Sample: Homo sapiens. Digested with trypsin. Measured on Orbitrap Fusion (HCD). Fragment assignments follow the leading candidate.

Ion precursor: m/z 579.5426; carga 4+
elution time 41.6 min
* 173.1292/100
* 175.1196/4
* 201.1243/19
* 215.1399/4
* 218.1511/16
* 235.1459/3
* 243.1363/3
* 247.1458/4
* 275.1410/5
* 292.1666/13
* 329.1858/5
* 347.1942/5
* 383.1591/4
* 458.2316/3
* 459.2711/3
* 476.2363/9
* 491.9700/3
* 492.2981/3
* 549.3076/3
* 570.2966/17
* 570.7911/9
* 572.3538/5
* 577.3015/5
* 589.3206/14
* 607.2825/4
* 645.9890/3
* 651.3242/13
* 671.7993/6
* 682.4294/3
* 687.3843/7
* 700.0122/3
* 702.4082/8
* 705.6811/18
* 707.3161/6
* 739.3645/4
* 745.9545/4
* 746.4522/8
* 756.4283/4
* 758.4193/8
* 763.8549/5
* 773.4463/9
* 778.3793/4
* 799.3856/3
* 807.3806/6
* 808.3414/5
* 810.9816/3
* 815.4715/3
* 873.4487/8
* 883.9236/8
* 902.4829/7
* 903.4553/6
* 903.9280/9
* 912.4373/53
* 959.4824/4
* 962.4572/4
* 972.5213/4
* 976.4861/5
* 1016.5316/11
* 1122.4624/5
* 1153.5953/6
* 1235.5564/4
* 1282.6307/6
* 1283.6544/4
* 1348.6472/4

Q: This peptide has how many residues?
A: Its length is 20 residues.

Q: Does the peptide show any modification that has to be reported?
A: Yes. The peptide carries the following: carbamidomethylation on C8.

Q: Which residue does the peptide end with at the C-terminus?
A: Lysine, symbol K.

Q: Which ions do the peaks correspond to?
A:
218.1511 y2
347.1942 y3
476.2363 y4
589.3206 y5
702.4082 y6
773.4463 y7
902.4829 y8
1016.5316 y9
1153.5953 y10
577.3015 y10++
1282.6307 y11
778.3793 y13++
883.9236 y15++
912.4373 y16++
976.4861 y17++
651.3242 y17+++
705.6811 y18+++
201.1243 b2
549.3076 b5
807.3806 b14++
700.0122 b18+++
329.1858 y3-H2O
458.2316 y4-H2O
756.4283 y7-NH3
903.9280 y16-NH3++
173.1292 a2
215.1399 int. IE-CO
243.1363 int. IE
292.1666 int. YK

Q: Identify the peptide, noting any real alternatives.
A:
#1 TVYKGPNC(+57.02)IEHNEALLEEAK, probability 0.99